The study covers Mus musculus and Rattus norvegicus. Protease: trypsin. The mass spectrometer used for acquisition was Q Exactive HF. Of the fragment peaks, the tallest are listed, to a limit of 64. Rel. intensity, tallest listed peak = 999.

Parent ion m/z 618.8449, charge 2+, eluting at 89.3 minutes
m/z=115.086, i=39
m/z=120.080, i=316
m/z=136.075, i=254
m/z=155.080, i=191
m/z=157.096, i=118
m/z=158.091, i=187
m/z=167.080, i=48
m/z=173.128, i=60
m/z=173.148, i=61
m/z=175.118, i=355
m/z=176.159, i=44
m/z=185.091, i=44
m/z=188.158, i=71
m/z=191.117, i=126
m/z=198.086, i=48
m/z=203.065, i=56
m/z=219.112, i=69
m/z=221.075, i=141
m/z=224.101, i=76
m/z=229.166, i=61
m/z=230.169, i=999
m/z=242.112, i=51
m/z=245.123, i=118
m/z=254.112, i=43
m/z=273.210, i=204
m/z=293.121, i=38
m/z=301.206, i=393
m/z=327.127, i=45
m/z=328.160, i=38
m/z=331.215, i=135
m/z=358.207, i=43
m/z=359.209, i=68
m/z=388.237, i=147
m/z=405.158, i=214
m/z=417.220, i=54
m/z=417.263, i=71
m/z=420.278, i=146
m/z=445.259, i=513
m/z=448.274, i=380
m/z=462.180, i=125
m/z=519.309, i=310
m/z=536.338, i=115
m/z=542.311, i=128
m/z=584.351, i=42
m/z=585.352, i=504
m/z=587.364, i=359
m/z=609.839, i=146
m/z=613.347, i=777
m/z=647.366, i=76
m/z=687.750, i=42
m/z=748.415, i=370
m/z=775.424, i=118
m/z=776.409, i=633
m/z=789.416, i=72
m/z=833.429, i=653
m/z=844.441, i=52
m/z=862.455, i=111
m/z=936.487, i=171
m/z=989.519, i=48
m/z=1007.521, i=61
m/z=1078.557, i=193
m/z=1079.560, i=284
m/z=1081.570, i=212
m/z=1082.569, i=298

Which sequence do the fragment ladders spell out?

The precursor at m/z 618.8449, charge 2+, has a neutral mass of 1235.675 Da.

For the y series, read from the C-terminus and start from water plus a proton (19.018):
y1 175.118: +156.100 = R
y 789.416: +614.298 = an unresolved gap
y 936.487: +147.071 = F
Mass difference, last y ion to MH+: 300.20 = A with the terminal +229.16

b ladder, starting at 1.007 for a proton, read from the N-terminus:
b1 301.206: +300.199 = A with the terminal +229.16
b2 448.274: +147.068 = F
b3 519.309: +71.035 = A
b4 647.366: +128.057 = Q
b5 775.424: +128.058 = Q
b6 862.455: +87.031 = S
Delta mass, final b ion to full peptide (MH+ minus water): 356.22 = an unresolved gap

Across the two ladders, b 862.455 to the complement of y 175.118: 200.12 = tentatively L/I + S, or T + V, order unknown

Putting the steps together: (tmt)-AFAQQS{200.12}R. This is not a full sequence.

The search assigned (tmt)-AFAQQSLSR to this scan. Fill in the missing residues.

200.12: LS, 200.116 by calculation
The peptide's calculated mass is 1235.683 Da.

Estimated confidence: confident, 99%
Annotation: immonium F (120.080), y1-17 (158.091), y1 (175.118), whole tag (230.169), y2-17 (245.123), a1 (273.210), b1 (301.206), int. AQQ (328.160), y3-17 (358.207), a2 (420.278), b2 (448.274), b3 (519.309), parent-18^2 (609.839), b4 (647.366), b5 (775.424), y7 (789.416), b6-18 (844.441), b6 (862.455), y8 (936.487)